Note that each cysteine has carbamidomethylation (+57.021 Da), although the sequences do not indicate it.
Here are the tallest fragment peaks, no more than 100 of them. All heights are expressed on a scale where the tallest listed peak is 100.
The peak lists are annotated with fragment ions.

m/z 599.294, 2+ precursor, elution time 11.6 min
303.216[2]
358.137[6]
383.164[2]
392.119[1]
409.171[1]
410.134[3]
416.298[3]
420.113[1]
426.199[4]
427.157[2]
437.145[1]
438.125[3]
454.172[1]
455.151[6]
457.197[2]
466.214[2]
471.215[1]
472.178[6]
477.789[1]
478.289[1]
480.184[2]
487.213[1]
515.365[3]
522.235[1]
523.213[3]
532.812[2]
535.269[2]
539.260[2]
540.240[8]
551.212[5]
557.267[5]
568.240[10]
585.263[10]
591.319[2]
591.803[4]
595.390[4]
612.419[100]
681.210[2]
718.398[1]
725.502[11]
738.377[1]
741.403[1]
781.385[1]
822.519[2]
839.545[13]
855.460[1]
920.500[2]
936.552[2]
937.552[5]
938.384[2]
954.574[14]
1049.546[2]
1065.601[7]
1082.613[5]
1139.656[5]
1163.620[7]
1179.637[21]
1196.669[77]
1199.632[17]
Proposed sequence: unassigned
Measured neutral mass: 1196.573 Da

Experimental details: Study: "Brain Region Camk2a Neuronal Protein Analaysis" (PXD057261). Organism: Mus musculus. The sample: extract: BONCAT-labelled protein enrichment (DBCO beads). Digestion: trypsin. MS used: timsTOF Pro.